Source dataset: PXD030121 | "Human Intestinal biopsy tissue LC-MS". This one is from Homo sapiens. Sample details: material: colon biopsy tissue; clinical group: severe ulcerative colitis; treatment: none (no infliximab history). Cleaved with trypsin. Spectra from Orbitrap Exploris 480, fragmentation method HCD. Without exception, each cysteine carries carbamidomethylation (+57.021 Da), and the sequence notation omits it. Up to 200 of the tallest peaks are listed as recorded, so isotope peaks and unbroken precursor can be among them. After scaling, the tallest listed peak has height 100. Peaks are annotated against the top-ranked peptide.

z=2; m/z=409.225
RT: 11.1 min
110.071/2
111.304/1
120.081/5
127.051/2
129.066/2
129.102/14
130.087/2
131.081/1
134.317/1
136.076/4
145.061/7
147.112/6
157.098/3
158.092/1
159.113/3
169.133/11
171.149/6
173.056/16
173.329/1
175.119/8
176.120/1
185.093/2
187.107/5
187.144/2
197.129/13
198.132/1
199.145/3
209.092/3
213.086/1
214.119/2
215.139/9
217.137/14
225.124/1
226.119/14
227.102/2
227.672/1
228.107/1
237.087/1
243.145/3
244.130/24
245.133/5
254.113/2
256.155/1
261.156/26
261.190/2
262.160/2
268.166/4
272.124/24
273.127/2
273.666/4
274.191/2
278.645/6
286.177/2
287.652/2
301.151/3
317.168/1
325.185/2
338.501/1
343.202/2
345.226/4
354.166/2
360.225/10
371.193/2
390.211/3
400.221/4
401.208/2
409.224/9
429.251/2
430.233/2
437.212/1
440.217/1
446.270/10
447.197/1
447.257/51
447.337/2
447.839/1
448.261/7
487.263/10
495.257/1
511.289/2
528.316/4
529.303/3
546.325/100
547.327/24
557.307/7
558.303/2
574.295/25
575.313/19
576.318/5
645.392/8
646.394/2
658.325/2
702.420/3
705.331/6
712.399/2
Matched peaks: 546.325 (y5) | 447.257 (y4) | 261.156 (y2) | 547.327 (y5 M+1) | 272.124 (b3) | 244.130 (a3) | 173.056 (b2) | 129.102 (y1-H2O) | 360.225 (y3) | 409.224 (prec^2) | 645.392 (y6) | 448.261 (y4 M+1) | 145.061 (a2) | 147.112 (y1) | 171.149 (internal VV-CO) | 245.133 (a3 M+1) | 187.107 (internal VS) | 528.316 (y5-H2O) | 273.666 (y5^2) | 400.221 (prec-H2O^2) | 268.166 (internal VVS-H2O) | 157.098 (internal GV) | 243.145 (y2-H2O) | 199.145 (internal VV) | 301.151 (internal SVN) | 702.420 (y7) | 159.113 (internal VS-CO) | 529.303 (y5-NH3) | 343.202 (y3-NH3) | 430.233 (y4-NH3) | 273.127 (b3 M+1) | 130.087 (y1-NH3) | 214.119 (internal VN) | 646.394 (y6 M+1) | 262.160 (y2 M+1) | 429.251 (y4-H2O) | 286.177 (internal VVS) | 371.193 (b4) | 254.113 (b3-H2O) | 440.217 (b5-H2O)
Potential peptides:
1) DGVVSVNK - 99%
Modifications: none
Formula: C34H60N10O13
Bond coverage: 7 of 7
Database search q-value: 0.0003
From protein: Nidogen-2 (NID2, Q14112)
Position in protein: 1336-1343
Organism: Homo sapiens
Residues the ladder does not order: none